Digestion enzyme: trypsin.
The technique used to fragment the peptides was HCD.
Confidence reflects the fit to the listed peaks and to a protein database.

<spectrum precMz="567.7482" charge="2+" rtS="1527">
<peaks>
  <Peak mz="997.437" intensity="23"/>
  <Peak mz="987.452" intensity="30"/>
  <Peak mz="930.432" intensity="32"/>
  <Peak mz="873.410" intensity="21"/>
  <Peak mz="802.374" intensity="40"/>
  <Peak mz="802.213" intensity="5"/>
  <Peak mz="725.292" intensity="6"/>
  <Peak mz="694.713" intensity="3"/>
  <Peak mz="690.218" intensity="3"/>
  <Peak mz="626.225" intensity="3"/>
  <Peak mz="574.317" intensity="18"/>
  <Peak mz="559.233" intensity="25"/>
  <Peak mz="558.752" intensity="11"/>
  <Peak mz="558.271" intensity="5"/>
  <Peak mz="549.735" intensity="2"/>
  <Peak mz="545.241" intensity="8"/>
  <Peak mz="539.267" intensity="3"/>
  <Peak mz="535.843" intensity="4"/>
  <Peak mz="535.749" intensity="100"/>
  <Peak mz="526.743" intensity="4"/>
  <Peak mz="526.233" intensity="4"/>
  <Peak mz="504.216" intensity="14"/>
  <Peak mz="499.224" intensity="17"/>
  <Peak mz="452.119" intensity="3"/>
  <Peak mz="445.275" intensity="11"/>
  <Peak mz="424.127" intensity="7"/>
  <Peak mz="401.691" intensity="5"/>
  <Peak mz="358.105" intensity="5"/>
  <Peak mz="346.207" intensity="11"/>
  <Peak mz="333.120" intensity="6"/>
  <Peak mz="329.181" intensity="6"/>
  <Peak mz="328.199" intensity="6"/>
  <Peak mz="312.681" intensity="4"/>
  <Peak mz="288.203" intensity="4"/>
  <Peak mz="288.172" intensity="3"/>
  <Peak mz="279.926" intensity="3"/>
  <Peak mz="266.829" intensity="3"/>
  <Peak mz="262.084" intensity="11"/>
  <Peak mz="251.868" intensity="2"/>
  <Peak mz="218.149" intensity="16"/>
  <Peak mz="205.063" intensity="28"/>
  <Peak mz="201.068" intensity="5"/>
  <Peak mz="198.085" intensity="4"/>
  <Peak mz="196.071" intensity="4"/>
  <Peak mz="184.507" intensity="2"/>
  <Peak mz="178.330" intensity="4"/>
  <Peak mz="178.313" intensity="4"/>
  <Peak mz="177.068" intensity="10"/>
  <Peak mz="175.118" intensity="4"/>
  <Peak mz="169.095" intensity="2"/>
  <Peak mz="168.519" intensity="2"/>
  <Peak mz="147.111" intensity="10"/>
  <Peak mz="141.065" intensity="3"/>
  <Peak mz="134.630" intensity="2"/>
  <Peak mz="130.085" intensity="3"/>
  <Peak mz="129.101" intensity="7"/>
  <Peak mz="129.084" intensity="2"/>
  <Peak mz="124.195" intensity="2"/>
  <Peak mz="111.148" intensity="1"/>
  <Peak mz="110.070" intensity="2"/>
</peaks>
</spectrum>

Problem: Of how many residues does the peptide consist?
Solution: It has 10 residues.

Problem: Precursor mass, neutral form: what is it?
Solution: First m/z − 1.00728, then × 2: 1133.482 Da.

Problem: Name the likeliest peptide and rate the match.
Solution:
* M(+15.99)GGAC(+125.05)EVQAK | confident, 99%

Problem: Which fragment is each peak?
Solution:
- 129.101: y1-H2O
- 130.085: y1-NH3
- 141.065: b2-CH4SO
- 147.111: y1
- 177.068: a2
- 198.085: b3-CH4SO
- 205.063: b2
- 218.149: y2
- 262.084: b3
- 328.199: y3-H2O
- 329.181: y3-NH3
- 333.120: b4
- 346.207: y3
- 358.105: int(C(+125.05)E)
- 401.691: y6(2+)
- 445.275: y4
- 535.749: prec-CH4SO(2+)
- 559.233: prec-NH3(2+)
- 574.317: y5
- 626.225: b6-CH4SO
- 690.218: b6
- 725.292: b7-CH4SO
- 802.374: y6
- 873.410: y7
- 930.432: y8
- 987.452: y9